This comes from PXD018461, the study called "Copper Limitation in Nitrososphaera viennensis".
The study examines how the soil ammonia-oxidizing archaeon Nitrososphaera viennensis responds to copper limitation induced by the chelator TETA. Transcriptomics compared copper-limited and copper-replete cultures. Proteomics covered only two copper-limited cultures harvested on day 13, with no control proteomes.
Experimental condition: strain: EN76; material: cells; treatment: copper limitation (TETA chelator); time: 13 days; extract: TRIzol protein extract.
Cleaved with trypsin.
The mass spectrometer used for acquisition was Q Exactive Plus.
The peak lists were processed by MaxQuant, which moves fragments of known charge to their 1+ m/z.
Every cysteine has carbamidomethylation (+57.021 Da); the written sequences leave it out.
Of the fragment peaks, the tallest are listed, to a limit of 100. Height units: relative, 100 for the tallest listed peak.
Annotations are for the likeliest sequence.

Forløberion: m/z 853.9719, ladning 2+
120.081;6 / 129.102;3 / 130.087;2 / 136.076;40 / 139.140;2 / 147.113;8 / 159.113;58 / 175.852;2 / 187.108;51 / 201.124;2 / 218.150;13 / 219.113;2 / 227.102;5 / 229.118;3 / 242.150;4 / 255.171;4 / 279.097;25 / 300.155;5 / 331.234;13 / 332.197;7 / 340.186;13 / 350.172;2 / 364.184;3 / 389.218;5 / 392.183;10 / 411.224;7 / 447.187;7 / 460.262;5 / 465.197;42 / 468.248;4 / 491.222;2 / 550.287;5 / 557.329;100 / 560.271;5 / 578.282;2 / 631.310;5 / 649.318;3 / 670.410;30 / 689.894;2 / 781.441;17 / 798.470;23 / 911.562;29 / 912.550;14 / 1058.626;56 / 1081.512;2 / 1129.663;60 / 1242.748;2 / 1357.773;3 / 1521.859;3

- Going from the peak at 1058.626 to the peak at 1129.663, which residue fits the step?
  With a residue mass of 71.037, alanine (A) matches the gap of 71.037.

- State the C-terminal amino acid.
  Lysine, K.

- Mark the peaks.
  Imm-F	120.081
y1-H2O+	129.102
y1-NH3+	130.087
Imm-Y	136.076
y1+	147.113
a2+	159.113
b2+	187.108
y2-NH3+	201.124
y2+	218.150
internal AF	219.113
internal PE	227.102
internal DI	229.118
internal LQ	242.150
internal YD	279.097
internal DIA	300.155
y3+	331.234
internal IAF	332.197
internal LPE	340.186
b3+	350.172
internal FLQ	389.218
internal YDI	392.183
internal PELA	411.224
b4-H2O+	447.187
b4+	465.197
internal QLPE	468.248
a5+	550.287
y5+	557.329
b5-H2O+	560.271
b5+	578.282
b6-H2O+	631.310
b6+	649.318
y6+	670.410
y7-NH3+	781.441
y7+	798.470
y8+	911.562
y9+	1058.626
y10+	1129.663
y11+	1242.748
y12+	1357.773

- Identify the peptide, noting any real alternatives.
  SVYDIAFLQLPELAK
Confidence in the match: high, 99%

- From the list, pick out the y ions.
  y1, y2, y3, y5, y6, y7, y8, y9, y10, y11 and y12.

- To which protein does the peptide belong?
  Uncharacterized protein (NVIE_029680, A0A060HV05), residues 124 to 138.

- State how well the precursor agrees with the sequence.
  Expected m/z 853.9718; deviation +0.1 ppm.